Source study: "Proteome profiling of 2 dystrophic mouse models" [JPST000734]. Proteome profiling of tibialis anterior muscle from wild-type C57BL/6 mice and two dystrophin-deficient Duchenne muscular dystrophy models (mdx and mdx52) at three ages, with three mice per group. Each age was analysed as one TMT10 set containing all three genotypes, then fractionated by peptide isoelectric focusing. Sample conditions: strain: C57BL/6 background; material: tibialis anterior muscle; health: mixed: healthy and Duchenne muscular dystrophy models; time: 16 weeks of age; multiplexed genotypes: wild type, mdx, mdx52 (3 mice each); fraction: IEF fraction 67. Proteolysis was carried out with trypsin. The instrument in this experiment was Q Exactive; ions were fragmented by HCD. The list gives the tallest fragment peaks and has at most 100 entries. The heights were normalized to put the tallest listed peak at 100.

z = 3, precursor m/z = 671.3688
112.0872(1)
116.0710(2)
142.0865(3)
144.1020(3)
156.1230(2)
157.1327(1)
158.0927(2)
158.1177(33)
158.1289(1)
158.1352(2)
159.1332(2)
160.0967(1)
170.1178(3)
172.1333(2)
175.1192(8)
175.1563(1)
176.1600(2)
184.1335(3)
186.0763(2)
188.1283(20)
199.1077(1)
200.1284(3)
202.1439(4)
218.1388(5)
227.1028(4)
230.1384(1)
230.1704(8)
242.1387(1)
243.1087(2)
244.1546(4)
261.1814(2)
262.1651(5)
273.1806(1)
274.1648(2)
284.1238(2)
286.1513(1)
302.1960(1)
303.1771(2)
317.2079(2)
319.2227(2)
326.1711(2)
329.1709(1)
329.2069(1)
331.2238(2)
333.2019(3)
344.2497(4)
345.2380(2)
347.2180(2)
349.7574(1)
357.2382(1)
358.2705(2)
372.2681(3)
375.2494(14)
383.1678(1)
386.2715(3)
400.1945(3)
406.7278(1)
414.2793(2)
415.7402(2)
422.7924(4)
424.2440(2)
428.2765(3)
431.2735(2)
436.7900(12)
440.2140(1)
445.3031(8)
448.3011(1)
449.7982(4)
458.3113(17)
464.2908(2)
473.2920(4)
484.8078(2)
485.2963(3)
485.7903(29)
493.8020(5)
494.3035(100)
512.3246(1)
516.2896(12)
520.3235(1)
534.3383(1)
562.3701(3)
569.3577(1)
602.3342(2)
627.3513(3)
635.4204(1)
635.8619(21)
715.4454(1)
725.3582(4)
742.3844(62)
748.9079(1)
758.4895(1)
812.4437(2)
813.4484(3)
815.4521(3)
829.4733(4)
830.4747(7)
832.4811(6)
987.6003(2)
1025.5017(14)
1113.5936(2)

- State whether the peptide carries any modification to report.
  Yes, the peptide has a TMT 6/10/11-plex tag on the N-terminus and a TMT 6/10/11-plex tag on K2.

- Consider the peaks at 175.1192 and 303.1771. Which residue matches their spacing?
  The residue mass of glutamine (Q) is 128.0586, which matches the gap of 128.0579.

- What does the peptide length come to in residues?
  The peptide is 13 residues long.

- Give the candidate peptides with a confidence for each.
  {"[TMT6plex]-RK[TMT6plex]EDPADPEVNQR": "high"}

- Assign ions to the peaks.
  112.0872 → imm(R-NH3)
158.0927 → y1-NH3
175.1192 → y1
199.1077 → internal PE-CO
227.1028 → internal PE
230.1704 → intact tag
243.1087 → internal NQ
284.1238 → internal DPA
286.1513 → y2-NH3
303.1771 → y2
326.1711 → internal PEV
372.2681 → b2(2+)
386.2715 → b1
400.1945 → y3-NH3
428.2765 → b3-NH3(2+)
436.7900 → b3(2+)
440.2140 → internal PEVN
485.2963 → b4-H2O(2+)
485.7903 → b4-NH3(2+)
494.3035 → b4(2+)
516.2896 → y4
602.3342 → internal K[TMT6plex]ED
627.3513 → b7-NH3(2+)
635.8619 → b7(2+)
725.3582 → y6-NH3
742.3844 → y6
748.9079 → b9(2+)
987.6003 → b4
1025.5017 → y9

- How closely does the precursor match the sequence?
  The computed m/z is 671.3690; the error is therefore -0.3 ppm.